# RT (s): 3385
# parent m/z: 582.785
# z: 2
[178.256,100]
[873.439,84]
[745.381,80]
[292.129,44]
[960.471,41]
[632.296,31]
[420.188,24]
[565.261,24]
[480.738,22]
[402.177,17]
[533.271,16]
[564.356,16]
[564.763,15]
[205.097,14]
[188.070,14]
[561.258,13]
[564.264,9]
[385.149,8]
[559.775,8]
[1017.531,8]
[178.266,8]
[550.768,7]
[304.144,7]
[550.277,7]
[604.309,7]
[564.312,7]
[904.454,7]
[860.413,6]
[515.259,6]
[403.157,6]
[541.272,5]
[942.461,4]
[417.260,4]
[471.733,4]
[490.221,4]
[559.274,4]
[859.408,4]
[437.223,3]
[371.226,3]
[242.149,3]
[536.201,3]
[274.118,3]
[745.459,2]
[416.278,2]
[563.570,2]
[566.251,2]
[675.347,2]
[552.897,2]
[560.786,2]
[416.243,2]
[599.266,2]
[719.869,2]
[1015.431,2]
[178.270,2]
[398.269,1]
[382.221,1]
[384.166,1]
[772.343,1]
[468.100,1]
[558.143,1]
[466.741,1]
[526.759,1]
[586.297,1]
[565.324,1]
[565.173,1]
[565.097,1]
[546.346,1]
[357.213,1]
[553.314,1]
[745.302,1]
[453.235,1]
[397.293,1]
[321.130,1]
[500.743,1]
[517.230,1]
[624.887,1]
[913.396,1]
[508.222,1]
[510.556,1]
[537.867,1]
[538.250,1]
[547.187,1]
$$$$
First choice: RM[+15.9949]WAAIQSW, confident, 99%
Formula: C53H77N15O13S; Calculated monoisotopic mass: 1163.5546 Da; Bond coverage: 7 of 8; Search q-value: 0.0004; Protein match: Protein zer-1 homolog (ZER1, Q7Z7L7); Position in protein: 662-670; Organism: Homo sapiens; Neutral mass: 1163.555 Da; Order taken from the database: R1-M2
Annotation:
- y1, 205.097
- y2, 292.129
- y3, 420.188
- y4, 533.271
- y5, 604.309
- y6, 675.347
- b2, 304.144
- b3, 490.221
- b4, 561.258
- b5, 632.296
- b6, 745.381
- b7, 873.439
- b7++, 437.223
- b8, 960.471
- b8++, 480.738
- y2-H2O, 274.118
- y3-H2O, 402.177
- y3-NH3, 403.157
- y4-H2O, 515.259
- y5-H2O, 586.297
- b8-H2O, 942.461
- b8-H2O++, 471.733
- internal IQ, 242.149

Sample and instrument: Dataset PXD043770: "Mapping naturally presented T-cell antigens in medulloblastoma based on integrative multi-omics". Sample organism: Homo sapiens. Recorded for this sample: material: brain tumor tissue; clinical group: medulloblastoma; extract: HLA class I immunoprecipitation (W6/32). Protease: none. Peptides were fragmented with CID and the spectra were recorded on Orbitrap Fusion Lumos.